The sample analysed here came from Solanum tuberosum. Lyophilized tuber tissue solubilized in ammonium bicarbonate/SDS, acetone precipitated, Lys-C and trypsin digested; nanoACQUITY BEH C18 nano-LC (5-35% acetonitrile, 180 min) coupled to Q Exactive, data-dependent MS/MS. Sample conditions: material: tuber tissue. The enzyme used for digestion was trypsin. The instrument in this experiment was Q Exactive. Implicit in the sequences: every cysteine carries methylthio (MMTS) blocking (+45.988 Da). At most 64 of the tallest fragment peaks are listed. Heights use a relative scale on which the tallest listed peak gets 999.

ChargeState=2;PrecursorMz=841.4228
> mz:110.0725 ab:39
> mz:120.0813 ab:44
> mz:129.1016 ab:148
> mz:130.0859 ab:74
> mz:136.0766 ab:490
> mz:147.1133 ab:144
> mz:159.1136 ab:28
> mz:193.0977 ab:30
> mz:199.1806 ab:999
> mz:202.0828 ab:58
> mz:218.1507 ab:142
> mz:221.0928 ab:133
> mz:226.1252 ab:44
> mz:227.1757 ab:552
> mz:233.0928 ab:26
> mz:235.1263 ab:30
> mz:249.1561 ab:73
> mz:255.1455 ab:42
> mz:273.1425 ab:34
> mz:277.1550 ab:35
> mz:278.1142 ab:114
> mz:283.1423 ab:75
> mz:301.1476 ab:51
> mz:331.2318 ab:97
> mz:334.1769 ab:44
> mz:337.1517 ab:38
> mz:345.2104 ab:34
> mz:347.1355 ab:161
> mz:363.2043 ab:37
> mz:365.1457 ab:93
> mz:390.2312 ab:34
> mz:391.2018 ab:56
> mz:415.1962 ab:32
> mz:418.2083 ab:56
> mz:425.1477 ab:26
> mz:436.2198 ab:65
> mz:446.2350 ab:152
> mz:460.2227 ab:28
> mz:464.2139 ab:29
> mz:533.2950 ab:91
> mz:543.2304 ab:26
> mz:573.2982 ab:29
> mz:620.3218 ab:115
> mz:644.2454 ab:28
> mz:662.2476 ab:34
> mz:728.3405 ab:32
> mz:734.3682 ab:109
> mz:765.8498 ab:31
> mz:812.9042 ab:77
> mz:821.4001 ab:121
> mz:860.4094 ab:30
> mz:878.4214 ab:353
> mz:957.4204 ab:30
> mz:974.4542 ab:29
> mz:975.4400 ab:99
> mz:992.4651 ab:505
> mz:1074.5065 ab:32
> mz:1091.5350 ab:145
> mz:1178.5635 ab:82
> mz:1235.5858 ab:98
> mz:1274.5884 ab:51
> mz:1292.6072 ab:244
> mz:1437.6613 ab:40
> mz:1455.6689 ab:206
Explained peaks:
m/z 147.11: y1 +K
m/z 218.15: y2 +A
m/z 331.23: y3 +L
m/z 533.30: y5 +SD
m/z 620.32: y6 +S
m/z 734.37: y7 +N
m/z 821.40: y8 +S
m/z 878.42: y9 +G
m/z 992.47: y10 +N
m/z 1091.54: y11 +V
m/z 1178.56: y12 +S
m/z 1235.59: y13 +G
m/z 1292.61: y14 +G
m/z 1455.67: y15 +Y
m/z 728.34: y15(2+)
m/z 227.18: b2 +II
m/z 129.10: y1-H2O
m/z 130.09: y1-NH3
m/z 860.41: y9-H2O
m/z 974.45: y10-H2O
m/z 975.44: y10-NH3
m/z 1074.51: y11-NH3
m/z 1274.59: y14-H2O
m/z 1437.66: y15-H2O
m/z 573.30: b6-H2O
m/z 199.18: a2
m/z 193.10: internal-YG-CO
m/z 202.08: internal-SN
m/z 221.09: internal-YG
m/z 277.16: internal-IY
m/z 278.11: internal-YGG
m/z 334.18: internal-IYG
m/z 365.15: internal-YGGS
m/z 136.08: imm(Y)
First choice: IIYGGSVNGSNSSDLAK
Est. probability: 0.99
Modified residues: none; Chemical formula: C71H116N20O27; Mass error: -0.5 ppm; Matched intensity: 79%; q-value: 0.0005; Measured neutral mass: 1680.831 Da; Order taken from the database: S13-D14